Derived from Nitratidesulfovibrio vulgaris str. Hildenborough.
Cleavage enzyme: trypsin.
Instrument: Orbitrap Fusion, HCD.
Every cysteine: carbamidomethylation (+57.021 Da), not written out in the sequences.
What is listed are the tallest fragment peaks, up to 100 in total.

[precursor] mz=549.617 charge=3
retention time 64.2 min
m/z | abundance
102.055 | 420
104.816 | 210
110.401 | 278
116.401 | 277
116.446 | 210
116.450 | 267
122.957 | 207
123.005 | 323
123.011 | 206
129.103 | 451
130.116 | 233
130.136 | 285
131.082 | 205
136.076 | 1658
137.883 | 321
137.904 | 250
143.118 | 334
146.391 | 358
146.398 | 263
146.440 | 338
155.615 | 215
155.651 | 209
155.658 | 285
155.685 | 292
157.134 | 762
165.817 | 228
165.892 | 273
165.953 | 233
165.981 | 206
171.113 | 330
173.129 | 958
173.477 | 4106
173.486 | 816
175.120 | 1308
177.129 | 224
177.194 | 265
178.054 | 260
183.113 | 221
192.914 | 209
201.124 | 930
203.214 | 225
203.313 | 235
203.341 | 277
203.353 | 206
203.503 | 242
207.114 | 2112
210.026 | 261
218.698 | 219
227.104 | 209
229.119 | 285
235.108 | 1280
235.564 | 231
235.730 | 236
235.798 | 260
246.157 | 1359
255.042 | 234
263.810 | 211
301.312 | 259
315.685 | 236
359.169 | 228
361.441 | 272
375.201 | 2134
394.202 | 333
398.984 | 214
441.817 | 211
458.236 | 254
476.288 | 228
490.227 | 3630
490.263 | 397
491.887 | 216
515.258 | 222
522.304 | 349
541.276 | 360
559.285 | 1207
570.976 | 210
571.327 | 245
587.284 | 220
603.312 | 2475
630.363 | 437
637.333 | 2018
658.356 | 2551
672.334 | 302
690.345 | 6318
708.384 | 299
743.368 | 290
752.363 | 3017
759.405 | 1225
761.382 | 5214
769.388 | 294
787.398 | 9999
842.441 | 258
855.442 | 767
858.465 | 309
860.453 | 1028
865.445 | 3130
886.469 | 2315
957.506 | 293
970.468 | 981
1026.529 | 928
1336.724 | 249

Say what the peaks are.
y1 at 175.120, y2 at 246.157, y3 at 375.201, y4 at 490.227, y5 at 603.312, y6 at 690.345, y7 at 761.382, y8 at 860.453, b3 at 359.169, b4 at 458.236, b5 at 559.285, b6 at 658.356, b7 at 787.398, b7++ at 394.202, b8 at 886.469, b9 at 957.506, y6-H2O at 672.334, y7-H2O at 743.368, y8-H2O at 842.441, b5-H2O at 541.276, b7-H2O at 769.388, b10-H2O at 1026.529, a6 at 630.363, a7 at 759.405, internal VA-CO at 143.118, internal VA at 171.113, internal VT-CO at 173.129, internal VT-H2O at 183.113, internal VT at 201.124, internal VE at 229.119, imm. E at 102.055

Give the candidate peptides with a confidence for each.
SDRVTVEVASLDEAR
Estimated probability: 99%
Likely interfering peptide: AYLDFSIDR, 2+, precursor 550.28. Ions: b2 at 235.108, y4 at 490.263, y5 at 637.333, y6 at 752.363, y7 at 865.445